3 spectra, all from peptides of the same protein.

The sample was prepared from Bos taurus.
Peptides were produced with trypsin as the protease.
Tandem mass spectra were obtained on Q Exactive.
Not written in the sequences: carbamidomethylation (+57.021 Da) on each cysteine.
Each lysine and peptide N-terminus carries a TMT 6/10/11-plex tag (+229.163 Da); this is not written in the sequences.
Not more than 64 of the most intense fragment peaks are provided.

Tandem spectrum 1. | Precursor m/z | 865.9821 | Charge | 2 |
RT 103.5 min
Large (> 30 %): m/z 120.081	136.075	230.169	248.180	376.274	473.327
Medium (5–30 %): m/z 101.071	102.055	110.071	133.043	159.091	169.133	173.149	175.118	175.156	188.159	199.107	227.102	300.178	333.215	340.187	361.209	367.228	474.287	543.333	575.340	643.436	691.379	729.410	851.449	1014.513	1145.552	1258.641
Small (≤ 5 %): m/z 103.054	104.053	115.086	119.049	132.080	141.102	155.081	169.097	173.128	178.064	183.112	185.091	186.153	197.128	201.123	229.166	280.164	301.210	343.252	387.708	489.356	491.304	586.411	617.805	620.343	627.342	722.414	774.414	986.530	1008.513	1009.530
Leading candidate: MLTFEYMIPK
ID confidence: 99%
Fragment ions:
102.06: imm. E
104.05: imm. M
120.08: imm. F
136.08: imm. Y
230.17: intact tag
333.22: a1
361.21: b1
376.27: y1
473.33: y2
575.34: b3
586.41: y3
722.41: b4
851.45: b5
1014.51: b6
1145.55: b7
1258.64: b8

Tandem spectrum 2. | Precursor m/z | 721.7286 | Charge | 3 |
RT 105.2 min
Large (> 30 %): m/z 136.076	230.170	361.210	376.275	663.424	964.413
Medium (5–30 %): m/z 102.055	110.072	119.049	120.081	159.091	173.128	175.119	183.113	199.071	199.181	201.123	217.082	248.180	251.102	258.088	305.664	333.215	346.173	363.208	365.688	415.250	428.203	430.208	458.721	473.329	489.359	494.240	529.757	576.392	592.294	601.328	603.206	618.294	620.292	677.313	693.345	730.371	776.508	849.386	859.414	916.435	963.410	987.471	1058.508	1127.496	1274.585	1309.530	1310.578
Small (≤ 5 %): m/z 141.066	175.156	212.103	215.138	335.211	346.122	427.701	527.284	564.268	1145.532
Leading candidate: ANWEEGAASELLSSLK
ID confidence: 99%
Fragment ions:
102.06: imm. E
159.09: imm. W
230.17: intact tag
376.28: y1
415.25: b2
489.36: y2
576.39: y3
601.33: b3
663.42: y4
730.37: b4
776.51: y5
859.41: b5
916.44: b6
987.47: b7
1058.51: b8
1145.53: b9
1274.59: b10

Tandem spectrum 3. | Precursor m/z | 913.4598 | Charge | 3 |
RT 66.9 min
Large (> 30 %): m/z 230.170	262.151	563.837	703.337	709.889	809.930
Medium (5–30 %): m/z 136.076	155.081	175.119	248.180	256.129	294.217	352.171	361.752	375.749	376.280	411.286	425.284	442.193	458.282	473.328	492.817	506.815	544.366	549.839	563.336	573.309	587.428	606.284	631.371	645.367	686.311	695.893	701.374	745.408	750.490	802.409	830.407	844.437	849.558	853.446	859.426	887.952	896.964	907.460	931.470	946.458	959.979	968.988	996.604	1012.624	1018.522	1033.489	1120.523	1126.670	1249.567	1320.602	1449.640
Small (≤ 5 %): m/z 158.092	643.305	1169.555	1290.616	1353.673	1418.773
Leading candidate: KYVYNYEAESSSGVPGTADSR
ID confidence: 99%
Fragment ions:
136.08: imm. Y
155.08: internal-PG
158.09: y1-NH3
175.12: y1
230.17: intact tag
256.13: internal-PGT
262.15: y2
294.22: b1++
352.17: y7++
375.75: b2++
425.28: b3++
442.19: internal-PGTAD
506.82: b4++
563.84: b5++
587.43: b1
606.28: y6
645.37: b6++
686.31: y7-NH3
701.37: b7-NH3++
703.34: y7
709.89: b7++
745.41: b8++
750.49: b2
802.41: y8
809.93: b9++
844.44: b10-H2O++
849.56: b3
853.45: b10++
859.43: y9
887.95: b11-H2O++
896.96: b11++
907.46: precursor-H2O+++
931.47: b12-H2O++
946.46: y10
959.98: b13-H2O++
968.99: b13++
1012.62: b4
1018.52: b14++
1033.49: y11
1120.52: y12
1126.67: b5
1249.57: y13
1320.60: y14
1418.77: b7
1449.64: y15

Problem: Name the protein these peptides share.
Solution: Apolipoprotein B (APOB, E1BNR0).